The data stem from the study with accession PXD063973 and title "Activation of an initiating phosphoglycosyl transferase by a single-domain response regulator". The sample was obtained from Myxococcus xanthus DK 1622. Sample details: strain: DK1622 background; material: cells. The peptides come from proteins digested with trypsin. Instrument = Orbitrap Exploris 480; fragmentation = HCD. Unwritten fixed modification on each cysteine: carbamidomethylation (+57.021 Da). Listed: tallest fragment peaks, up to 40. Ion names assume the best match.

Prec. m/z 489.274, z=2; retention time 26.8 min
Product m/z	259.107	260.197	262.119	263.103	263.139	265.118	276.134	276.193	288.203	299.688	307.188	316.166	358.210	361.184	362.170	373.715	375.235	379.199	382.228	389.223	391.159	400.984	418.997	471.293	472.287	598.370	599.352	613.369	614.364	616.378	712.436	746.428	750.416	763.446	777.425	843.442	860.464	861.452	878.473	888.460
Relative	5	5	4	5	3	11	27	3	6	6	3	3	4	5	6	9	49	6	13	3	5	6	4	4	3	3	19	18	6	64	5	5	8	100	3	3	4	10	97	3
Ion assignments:
288.20 → y2+ +IR
375.24 → y3+ +S
616.38 → y5+ +QL
763.45 → y6+ +F
382.23 → y6++
878.47 → y7+ +D
362.17 → b3+ +VDF
358.21 → y3-NH3+
471.29 → y4-NH3+
598.37 → y5-H2O+
599.35 → y5-NH3+
299.69 → y5-H2O++
373.72 → y6-NH3++
860.46 → y7-H2O+
861.45 → y7-NH3+
263.10 → internal-DF
276.13 → internal-FQ
391.16 → internal-DFQ
Proposed sequence: VDFQLSIR [near certain, 99%]
Elemental formula: C44H72N12O13; Backbone bonds with an ion: 5 of 7